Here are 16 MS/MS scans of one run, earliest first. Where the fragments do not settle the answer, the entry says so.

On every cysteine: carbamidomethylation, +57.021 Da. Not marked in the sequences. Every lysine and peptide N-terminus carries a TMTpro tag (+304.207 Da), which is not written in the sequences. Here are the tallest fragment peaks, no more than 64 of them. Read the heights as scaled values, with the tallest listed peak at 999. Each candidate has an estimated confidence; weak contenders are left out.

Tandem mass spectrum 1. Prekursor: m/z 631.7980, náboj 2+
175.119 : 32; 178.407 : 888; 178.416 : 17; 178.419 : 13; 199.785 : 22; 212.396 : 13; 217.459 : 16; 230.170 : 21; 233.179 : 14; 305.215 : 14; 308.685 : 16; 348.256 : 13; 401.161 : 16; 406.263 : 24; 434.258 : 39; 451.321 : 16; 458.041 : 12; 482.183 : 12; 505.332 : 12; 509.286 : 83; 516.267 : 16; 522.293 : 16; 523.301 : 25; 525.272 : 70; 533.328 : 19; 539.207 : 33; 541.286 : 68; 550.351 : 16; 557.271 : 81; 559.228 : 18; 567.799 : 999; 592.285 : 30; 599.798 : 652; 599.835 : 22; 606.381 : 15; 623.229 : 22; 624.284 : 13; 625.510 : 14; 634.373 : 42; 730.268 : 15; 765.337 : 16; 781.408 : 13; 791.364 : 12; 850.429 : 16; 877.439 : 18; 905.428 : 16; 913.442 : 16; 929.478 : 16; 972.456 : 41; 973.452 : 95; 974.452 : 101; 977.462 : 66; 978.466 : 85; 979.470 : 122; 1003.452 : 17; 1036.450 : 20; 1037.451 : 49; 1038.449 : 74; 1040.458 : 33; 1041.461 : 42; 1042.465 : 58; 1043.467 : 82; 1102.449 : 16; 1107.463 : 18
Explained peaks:
y(1) +R 175.119
y(3) +CM[+15.9949] 482.183
y(5) +TM[+15.9949] 730.268
b(1) +E 434.258
b(2) +V 533.328
b(3) +T 634.373
b(4) +M[+15.9949] 781.408
y(6)-CH4SO 765.337
b(5)-CH4SO 877.439
a(1) 406.263
a(2) 505.332
a(3) 606.381
parent-CH4SO++ 599.798
whole tag 305.215
Possible peptides: {"EVTM[+15.9949]CM[+15.9949]R": "toss-up, 55%", "another sequence or form": "toss-up, 45%"}

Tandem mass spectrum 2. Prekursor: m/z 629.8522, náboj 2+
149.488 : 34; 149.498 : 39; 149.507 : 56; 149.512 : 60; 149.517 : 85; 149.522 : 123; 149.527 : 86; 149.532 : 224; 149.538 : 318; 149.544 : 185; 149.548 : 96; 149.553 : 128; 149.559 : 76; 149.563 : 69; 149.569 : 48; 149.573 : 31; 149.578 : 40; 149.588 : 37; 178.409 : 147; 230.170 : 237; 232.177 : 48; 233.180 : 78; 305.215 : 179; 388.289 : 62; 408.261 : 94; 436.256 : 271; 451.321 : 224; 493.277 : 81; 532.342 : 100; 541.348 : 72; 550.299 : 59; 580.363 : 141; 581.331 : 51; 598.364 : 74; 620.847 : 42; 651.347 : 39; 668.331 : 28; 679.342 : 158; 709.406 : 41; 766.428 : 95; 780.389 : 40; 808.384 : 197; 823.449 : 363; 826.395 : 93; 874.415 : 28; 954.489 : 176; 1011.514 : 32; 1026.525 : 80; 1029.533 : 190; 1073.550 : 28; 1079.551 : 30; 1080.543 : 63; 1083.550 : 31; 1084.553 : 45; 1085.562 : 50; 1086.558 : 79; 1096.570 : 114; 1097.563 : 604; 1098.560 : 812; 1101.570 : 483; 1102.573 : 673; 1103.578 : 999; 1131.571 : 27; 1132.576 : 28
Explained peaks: no ion series assigned
Possible peptides: not identified

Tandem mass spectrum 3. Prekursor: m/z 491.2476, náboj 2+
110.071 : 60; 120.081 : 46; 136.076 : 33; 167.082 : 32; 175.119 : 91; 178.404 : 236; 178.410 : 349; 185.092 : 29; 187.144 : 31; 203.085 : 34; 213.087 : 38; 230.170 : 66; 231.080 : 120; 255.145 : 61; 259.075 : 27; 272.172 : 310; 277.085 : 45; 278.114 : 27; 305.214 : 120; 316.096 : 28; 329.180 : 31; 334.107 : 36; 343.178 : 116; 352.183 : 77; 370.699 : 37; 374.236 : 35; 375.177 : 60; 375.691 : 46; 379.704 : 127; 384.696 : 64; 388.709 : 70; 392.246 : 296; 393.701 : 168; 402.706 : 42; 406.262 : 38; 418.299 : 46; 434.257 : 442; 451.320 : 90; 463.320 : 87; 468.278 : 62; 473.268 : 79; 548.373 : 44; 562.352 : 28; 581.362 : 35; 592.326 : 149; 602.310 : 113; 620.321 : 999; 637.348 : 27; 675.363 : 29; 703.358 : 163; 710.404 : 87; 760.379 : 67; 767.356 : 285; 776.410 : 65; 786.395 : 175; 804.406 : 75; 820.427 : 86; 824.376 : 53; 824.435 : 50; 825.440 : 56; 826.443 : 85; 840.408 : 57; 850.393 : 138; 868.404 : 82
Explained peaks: no ion series assigned
Possible peptides: no peptide assigned

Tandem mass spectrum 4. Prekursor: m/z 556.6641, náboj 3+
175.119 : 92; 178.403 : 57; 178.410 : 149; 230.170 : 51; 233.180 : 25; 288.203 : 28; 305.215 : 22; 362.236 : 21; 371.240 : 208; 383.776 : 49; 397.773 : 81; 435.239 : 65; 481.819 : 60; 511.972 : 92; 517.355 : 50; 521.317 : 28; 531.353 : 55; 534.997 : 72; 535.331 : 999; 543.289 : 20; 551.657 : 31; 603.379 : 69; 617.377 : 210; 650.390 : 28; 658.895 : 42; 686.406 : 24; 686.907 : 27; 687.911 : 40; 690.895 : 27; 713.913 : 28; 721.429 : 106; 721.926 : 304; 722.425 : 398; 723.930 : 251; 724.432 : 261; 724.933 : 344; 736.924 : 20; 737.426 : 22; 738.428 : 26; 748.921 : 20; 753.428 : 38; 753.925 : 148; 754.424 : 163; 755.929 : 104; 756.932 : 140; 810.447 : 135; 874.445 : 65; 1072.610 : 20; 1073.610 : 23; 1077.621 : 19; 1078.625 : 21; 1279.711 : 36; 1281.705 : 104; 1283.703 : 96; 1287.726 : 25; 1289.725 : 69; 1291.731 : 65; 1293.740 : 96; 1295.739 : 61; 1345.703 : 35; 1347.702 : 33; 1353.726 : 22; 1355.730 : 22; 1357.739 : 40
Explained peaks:
y(1) +R 175.119
y(2) +L 288.203
y(3) +M[+15.9949] 435.239
y(8) 874.445
b(1) +G 362.236
b(2)++ +K 397.773
b(4)++ +PA 481.819
b(5)++ +V 531.353
b(7)++ +GD 617.377
b(8)++ +M[+15.9949] 690.895
y(3)-CH4SO 371.240
y(5)-CH4SO 543.289
y(8)-CH4SO 810.447
y(9)-NH3 1289.725
b(9)-H2O++ 738.428
parent-CH4SO+++ 535.331
whole tag 305.215
Possible peptides: {"GKPAVGDM[+15.9949]LR": "very likely, 90%"}
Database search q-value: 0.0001

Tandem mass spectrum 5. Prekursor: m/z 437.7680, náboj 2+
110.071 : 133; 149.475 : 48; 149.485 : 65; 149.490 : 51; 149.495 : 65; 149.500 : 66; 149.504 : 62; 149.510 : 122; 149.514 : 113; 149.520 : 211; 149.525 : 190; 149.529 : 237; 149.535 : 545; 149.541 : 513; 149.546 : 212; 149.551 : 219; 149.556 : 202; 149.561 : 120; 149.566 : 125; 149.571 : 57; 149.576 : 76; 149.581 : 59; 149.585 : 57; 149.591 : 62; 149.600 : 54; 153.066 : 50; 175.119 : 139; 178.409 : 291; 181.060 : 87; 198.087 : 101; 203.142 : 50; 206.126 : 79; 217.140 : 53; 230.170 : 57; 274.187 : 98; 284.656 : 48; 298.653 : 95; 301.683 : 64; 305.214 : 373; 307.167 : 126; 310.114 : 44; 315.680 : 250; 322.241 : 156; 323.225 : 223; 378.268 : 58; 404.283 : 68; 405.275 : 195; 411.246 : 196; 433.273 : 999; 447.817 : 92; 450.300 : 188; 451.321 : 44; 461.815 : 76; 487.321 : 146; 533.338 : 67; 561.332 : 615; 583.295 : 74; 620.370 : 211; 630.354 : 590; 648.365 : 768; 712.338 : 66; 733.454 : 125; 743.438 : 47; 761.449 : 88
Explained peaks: no ion series assigned
Possible peptides: no reliable match

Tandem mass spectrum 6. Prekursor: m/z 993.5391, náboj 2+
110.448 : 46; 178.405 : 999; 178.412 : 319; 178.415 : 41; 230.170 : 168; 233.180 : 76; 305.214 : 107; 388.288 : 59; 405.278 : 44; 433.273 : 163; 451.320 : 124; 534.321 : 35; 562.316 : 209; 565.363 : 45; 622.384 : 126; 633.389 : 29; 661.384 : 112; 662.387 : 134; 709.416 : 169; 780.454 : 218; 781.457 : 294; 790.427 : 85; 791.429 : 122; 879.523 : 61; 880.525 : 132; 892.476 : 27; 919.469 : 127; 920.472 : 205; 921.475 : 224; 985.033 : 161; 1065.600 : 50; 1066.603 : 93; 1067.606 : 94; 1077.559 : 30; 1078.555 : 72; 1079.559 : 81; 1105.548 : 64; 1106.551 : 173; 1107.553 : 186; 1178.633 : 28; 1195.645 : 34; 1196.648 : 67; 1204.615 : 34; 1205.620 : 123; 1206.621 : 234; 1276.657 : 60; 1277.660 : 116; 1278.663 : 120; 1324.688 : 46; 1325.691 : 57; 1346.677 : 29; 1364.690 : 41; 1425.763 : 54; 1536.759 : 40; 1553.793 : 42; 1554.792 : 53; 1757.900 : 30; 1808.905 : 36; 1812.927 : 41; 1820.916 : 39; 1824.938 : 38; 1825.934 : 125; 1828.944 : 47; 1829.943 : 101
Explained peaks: no ion series assigned
Possible peptides: no peptide assigned

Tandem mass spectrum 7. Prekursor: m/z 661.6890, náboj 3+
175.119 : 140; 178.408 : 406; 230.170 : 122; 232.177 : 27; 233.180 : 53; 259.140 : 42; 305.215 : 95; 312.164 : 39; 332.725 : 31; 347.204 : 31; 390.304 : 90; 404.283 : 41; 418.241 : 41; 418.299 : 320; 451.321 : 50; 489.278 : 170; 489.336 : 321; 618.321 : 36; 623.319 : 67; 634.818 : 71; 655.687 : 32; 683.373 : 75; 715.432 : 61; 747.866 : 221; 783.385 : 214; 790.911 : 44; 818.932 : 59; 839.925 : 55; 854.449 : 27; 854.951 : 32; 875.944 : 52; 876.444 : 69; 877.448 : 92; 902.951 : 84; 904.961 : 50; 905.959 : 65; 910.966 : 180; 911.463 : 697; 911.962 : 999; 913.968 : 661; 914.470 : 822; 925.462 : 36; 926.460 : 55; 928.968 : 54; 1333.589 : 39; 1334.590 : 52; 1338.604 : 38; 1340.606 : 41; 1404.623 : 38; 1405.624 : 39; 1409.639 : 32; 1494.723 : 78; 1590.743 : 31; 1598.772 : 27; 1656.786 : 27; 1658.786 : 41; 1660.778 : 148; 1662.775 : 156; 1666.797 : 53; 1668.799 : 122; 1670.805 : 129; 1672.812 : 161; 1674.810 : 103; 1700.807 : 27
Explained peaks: no ion series assigned
Possible peptides: unidentified

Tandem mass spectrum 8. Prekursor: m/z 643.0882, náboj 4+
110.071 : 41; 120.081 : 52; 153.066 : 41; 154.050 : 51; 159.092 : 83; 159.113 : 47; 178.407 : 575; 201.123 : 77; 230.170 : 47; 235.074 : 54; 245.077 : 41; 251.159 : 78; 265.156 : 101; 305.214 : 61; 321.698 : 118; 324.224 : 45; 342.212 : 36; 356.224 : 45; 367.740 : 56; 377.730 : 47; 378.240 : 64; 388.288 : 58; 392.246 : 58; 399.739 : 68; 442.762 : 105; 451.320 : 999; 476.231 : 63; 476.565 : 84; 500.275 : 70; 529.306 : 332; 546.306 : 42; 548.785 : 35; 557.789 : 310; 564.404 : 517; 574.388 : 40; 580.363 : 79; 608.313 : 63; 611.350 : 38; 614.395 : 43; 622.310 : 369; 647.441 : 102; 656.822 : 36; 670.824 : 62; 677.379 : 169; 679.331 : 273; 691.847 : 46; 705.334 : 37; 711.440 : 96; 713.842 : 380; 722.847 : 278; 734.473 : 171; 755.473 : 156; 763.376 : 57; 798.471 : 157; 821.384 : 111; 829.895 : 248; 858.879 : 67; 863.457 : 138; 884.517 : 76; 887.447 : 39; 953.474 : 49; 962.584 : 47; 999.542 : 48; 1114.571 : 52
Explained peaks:
y(1) +K 451.320
y(2) +L 564.404
y(3) +M[+15.9949] 711.440
y(3)++ 356.224
y(4) +S 798.471
y(4)++ 399.739
b(1) +S 392.246
b(2) +H 529.306
b(2)++ 265.156
b(3)++ +I 321.698
b(4) +L 755.473
b(4)++ 378.240
b(5) +E 884.517
b(5)++ 442.762
b(6) +D 999.542
b(6)++ 500.275
b(7) +D 1114.571
b(7)++ 557.789
b(8)++ +E 622.310
b(9)++ +N 679.331
b(10)++ +S 722.847
b(12)++ +VD 829.895
y(3)-CH4SO 647.441
y(3)-CH4SO++ 324.224
y(4)-CH4SO 734.473
y(4)-CH4SO++ 367.740
y(6)-CH4SO 962.584
b(7)-H2O++ 548.785
b(9)-NH3++ 670.824
b(10)-H2O++ 713.842
b(11)-H2O++ 763.376
b(12)-NH3++ 821.384
a(3) 614.395
IS internal 201.123
SM[+15.9949] internal 235.074
ED internal 245.077
Imm-H 110.071
whole tag 305.214
Possible peptides: {"SHILEDDENSVDISM[+15.9949]LK": "near certain, 99%"}
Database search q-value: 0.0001

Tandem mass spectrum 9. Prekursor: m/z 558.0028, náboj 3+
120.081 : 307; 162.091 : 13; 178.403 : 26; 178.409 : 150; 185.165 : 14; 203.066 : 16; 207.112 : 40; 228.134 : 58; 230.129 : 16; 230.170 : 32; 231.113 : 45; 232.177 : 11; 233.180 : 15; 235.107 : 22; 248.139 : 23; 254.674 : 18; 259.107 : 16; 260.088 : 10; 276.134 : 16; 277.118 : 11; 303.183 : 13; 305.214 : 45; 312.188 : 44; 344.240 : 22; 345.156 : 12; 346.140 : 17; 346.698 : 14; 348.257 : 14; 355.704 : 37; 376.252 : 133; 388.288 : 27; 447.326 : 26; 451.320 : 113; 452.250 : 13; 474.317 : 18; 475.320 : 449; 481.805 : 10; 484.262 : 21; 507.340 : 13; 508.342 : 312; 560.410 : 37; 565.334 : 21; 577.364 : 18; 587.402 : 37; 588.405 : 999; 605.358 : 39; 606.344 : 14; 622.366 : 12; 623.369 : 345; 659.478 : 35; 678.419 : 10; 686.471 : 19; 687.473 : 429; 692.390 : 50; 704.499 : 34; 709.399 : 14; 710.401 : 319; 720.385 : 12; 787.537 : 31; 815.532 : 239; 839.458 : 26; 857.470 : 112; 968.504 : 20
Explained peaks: no ion series assigned
Possible peptides: no peptide assigned

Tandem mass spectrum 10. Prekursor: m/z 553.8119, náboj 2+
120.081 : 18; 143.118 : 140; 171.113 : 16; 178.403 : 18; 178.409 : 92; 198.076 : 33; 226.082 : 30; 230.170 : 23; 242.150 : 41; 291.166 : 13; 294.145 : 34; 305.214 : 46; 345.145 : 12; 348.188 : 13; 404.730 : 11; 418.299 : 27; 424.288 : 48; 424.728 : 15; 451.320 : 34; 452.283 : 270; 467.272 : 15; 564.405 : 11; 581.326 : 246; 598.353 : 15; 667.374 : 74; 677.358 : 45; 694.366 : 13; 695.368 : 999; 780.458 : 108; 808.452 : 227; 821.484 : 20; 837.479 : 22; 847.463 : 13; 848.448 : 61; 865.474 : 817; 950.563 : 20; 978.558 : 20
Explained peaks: no ion series assigned
Possible peptides: no confident match

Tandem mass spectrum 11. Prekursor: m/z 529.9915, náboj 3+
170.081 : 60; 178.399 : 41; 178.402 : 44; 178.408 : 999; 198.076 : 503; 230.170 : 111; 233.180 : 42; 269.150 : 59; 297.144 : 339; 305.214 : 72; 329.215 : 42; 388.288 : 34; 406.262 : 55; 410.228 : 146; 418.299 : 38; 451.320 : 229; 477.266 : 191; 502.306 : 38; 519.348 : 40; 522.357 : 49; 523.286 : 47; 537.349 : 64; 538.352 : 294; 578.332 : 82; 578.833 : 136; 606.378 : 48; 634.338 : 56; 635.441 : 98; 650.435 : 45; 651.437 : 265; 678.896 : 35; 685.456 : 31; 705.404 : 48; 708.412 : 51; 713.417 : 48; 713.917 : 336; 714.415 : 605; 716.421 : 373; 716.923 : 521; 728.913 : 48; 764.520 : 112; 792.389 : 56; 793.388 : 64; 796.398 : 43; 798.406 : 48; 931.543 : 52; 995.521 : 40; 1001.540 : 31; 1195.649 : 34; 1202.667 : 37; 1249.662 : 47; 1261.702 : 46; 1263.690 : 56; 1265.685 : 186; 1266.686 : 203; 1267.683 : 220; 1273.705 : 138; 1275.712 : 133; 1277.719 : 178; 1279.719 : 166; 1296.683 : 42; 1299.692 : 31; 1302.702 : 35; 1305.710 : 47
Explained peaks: no ion series assigned
Possible peptides: unknown

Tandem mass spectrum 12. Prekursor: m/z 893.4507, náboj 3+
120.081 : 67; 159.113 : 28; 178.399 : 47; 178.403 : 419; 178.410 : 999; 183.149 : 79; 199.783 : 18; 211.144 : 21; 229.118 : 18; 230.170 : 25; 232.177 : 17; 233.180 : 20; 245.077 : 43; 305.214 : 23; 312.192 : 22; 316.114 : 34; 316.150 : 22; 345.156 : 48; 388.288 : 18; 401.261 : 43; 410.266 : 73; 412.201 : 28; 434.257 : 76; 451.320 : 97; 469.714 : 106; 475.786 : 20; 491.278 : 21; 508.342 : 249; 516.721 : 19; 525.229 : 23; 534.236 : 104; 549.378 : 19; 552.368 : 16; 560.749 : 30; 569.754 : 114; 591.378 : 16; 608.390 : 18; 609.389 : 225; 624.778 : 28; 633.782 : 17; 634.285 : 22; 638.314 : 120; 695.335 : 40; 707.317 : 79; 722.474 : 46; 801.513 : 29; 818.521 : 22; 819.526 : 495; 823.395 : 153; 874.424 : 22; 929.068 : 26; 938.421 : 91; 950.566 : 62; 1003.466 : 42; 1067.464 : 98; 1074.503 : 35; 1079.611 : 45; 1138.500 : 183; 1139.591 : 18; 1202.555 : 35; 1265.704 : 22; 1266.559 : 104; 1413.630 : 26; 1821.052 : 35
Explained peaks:
y(1) +K 451.320
y(2) +G 508.342
y(3) +T 609.389
y(4) +L 722.474
y(5) +P 819.526
y(5)++ 410.266
y(6) +M 950.566
y(6)++ 475.786
y(7) +E 1079.611
y(9) +SV 1265.704
b(1) +E 434.257
b(2) +G 491.278
b(3) +M[+15.9949] 638.314
b(4) +G 695.335
b(5) +Q 823.395
b(6) +D 938.421
b(7) +E 1067.464
b(8) +A 1138.500
b(9) +Q 1266.559
b(10) +F 1413.630
y(3)-H2O 591.378
y(5)-H2O 801.513
y(5)-H2O++ 401.261
b(6)-CH4SO 874.424
b(7)-CH4SO 1003.466
b(8)-CH4SO 1074.503
b(9)-CH4SO 1202.555
PL-CO internal 183.149
PL internal 211.144
VE internal 229.118
DE internal 245.077
PLT internal 312.192
DEA internal 316.114
SVE internal 316.150
Imm-F 120.081
whole tag 305.214
Possible peptides: {"EGM[+15.9949]GQDEAQFSVEMPLTGK": "near certain, 99%"}
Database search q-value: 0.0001

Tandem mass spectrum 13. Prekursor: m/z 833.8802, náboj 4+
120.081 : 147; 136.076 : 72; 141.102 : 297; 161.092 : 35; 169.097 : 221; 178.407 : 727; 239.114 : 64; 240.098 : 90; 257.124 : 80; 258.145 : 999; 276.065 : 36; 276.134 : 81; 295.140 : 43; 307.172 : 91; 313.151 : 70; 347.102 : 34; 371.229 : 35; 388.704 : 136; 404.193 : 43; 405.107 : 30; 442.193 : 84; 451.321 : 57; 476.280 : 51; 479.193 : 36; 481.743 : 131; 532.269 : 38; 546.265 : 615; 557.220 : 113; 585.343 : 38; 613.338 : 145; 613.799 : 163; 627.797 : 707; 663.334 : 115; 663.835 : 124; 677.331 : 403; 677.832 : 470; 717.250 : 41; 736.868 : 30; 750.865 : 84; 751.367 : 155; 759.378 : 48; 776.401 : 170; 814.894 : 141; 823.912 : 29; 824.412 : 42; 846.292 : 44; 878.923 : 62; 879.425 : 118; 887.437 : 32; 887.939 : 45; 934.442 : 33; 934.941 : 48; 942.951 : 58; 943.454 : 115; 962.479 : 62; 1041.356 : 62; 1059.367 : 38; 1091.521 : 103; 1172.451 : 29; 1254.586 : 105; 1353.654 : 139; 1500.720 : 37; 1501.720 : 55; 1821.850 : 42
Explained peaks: no ion series assigned
Possible peptides: unidentified

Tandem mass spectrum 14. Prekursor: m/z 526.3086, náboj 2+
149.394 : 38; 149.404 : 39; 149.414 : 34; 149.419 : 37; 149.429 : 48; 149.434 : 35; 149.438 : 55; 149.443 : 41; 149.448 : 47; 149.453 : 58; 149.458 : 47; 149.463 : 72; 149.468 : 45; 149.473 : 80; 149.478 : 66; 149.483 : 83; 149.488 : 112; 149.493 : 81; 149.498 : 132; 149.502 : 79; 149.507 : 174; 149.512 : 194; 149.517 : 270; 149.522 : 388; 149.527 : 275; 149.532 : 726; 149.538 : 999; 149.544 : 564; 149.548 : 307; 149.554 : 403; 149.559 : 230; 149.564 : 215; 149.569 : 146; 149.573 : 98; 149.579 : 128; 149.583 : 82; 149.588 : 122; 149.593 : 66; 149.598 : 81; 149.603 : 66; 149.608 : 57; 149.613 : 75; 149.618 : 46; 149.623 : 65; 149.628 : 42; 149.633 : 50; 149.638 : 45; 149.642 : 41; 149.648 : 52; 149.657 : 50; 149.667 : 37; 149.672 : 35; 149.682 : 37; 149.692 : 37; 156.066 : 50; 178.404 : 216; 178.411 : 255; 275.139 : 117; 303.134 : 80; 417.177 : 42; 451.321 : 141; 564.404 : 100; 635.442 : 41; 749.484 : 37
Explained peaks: no ion series assigned
Possible peptides: not identified

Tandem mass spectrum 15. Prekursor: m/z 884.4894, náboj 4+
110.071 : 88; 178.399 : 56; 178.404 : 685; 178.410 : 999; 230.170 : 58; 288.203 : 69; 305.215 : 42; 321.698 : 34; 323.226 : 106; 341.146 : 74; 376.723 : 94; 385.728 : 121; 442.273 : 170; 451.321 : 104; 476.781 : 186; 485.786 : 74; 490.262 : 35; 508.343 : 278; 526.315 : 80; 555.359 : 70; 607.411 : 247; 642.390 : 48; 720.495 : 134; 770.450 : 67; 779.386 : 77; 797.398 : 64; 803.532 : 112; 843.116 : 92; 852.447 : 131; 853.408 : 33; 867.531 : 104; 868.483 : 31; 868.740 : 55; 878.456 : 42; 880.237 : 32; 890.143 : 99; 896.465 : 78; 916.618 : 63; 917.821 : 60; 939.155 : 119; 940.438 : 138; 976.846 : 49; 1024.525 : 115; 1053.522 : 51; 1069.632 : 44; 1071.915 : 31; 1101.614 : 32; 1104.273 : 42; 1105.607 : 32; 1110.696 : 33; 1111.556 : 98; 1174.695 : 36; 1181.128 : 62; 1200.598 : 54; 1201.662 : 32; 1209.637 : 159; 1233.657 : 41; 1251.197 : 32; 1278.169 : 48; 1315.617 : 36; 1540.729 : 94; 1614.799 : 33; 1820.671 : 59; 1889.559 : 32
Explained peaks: no ion series assigned
Possible peptides: no confident match
Part of the spectrum fits: SSSGSSVQSPQDFLSFTDSDLR, charge 3, m/z 884.43; its peaks: y(2) 288.203, y(4) 490.262, b(6) 797.398, y(7) 853.408, b(7) 896.465, y(8) 940.438, b(8) 1024.525, y(9) 1053.522, b(9) 1111.556, y(11) 1315.617, y(13) 1540.729

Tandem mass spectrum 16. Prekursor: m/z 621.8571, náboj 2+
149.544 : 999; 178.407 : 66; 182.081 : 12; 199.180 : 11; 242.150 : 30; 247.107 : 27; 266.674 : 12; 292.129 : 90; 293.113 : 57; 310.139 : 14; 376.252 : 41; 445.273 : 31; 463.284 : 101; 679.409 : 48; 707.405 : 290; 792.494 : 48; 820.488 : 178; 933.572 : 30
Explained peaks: no ion series assigned
Possible peptides: no peptide assigned

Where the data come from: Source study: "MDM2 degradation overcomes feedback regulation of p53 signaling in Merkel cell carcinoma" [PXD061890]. The sample was obtained from Homo sapiens. The peptides come from proteins digested with trypsin. Peptides were fragmented with HCD and the spectra were recorded on Orbitrap Fusion Lumos.